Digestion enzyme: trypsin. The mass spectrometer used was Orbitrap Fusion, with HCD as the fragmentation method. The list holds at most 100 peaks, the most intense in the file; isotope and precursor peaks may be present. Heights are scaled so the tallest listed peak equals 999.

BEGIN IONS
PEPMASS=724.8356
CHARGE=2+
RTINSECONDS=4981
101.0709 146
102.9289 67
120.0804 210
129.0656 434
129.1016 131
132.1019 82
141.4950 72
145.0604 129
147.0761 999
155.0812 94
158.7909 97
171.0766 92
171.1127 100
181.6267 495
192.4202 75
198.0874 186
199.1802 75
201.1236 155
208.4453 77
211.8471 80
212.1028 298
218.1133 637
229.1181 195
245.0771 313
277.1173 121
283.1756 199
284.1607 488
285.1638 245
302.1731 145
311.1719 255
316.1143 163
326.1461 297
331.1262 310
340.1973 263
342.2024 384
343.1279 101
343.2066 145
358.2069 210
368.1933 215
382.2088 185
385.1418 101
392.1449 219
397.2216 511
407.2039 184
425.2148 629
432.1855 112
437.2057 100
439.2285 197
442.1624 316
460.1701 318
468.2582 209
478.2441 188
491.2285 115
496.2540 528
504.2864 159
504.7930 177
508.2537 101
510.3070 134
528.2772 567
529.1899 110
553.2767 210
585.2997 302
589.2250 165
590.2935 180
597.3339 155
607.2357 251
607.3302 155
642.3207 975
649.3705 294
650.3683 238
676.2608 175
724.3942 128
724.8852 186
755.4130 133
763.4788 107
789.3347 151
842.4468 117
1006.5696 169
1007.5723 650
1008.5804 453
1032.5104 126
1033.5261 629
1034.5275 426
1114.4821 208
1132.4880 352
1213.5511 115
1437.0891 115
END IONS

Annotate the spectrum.
147.0761 [y2 +GA] | 218.1133 [y3 +A] | 528.2772 [y7] | 585.2997 [y8 +G] | 642.3207 [y9 +G] | 755.4130 [y10 +I] | 842.4468 [y11 +S] | 145.0604 [b2 +GS] | 331.1262 [b4 +AD] | 460.1701 [b5 +E] | 607.2357 [b6 +F] | 1132.4880 [b13] | 129.0656 [y2-H2O] | 198.0874 [b3-H2O] | 442.1624 [b5-H2O] | 589.2250 [b6-H2O] | 676.2608 [b7-H2O] | 789.3347 [b8-H2O] | 1114.4821 [b13-H2O] | 1213.5511 [b14-H2O] | 212.1028 [GGP internal] | 311.1719 [PGGV internal] | 316.1143 [ADE internal] | 382.2088 [PGGVA internal] | 392.1449 [DEF internal] | 439.2285 [PGGVAG internal] | 120.0804 [imm F]

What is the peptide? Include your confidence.
GSADEFSIGGPGGVAGA, probability 0.99

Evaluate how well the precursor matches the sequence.
From the calculated m/z, 724.8362, an error of -0.9 ppm follows.

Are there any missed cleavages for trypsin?
None.